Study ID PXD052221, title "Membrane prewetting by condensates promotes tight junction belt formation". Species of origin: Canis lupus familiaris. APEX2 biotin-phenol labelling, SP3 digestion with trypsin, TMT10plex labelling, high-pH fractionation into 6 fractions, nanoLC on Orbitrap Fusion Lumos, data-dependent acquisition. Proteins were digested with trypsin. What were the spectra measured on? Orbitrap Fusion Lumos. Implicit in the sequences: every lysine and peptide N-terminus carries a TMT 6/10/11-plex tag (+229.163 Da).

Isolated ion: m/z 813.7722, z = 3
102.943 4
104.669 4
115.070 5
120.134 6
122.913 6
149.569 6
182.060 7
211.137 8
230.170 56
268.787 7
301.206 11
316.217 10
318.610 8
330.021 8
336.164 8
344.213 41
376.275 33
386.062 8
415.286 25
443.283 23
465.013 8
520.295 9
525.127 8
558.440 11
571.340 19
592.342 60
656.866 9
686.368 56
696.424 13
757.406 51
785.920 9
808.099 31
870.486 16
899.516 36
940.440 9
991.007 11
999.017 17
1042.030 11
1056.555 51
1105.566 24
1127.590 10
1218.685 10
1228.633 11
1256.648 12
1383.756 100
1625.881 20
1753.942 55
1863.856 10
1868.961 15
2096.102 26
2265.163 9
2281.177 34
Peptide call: NVQDAIADAEQRGEH(+15.99)ALK
Estimated confidence: 70%
What each peak is: 230.17 is intact tag, 316.22 is a1, 344.21 is b1, 376.28 is y1, 415.29 is a2, 443.28 is b2, 571.34 is b3, 592.34 is y8++, 656.87 is y9++, 686.37 is b4, 696.42 is y4-NH3, 757.41 is b5, 808.10 is prec-NH3+++, 870.49 is b6, 899.52 is y6, 999.02 is y16++, 1056.56 is b8, 1127.59 is b9, 1228.63 is a10, 1256.65 is b10, 1383.76 is y10, 1753.94 is y14, 1868.96 is y15, 2096.10 is y17